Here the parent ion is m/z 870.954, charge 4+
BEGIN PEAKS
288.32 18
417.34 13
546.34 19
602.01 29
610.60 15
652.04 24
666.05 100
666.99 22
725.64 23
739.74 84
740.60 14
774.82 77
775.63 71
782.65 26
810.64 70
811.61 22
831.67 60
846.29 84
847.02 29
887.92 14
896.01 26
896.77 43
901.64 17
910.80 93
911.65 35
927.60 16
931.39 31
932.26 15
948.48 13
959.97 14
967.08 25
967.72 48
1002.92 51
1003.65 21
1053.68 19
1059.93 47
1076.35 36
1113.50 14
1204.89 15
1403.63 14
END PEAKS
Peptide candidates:
  (itraq8)-QLRELEEQFALEAGGYQAGAARLEEELR 0.99
Chemical formula: C144[13C]7H242N43[15N]O50 | Explained intensity: 62% | Bond coverage: 12 of 27 | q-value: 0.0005 | Neutral mass: 3479.787 Da | Order not fixed by the main ion series: Q1-E6, G15-L23, L27-R28
Ions assigned: 288.32 y2, 417.34 y3, 546.34 y4 or b2, 602.01 b7^2, 666.05 b8^2, 739.74 b9^2, 774.82 b10^2, 810.64 y15^2, 831.67 b11^2 or b4, 846.29 y16^2, 896.01 b12^2, 901.64 y17-H2O^2, 910.80 y17^2, 931.39 b13^2, 959.97 b14^2, 967.08 y18^2, 1002.92 y19^2, 1076.35 y20^2, 1204.89 y22^2, 1403.63 b23^2

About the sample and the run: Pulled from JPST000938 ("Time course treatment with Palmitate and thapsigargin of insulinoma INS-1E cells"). Source species: Rattus rattus. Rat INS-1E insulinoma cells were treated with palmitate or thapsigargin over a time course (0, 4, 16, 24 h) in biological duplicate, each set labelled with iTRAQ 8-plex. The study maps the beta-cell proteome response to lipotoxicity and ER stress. Recorded for this sample: material: INS-1E insulinoma cells; strain: INS-1E. The proteins underwent trypsin digestion. Note that the data were acquired on LTQ Orbitrap Velos with CID fragmentation. The fragment scans are low resolution (about ±0.5 m/z).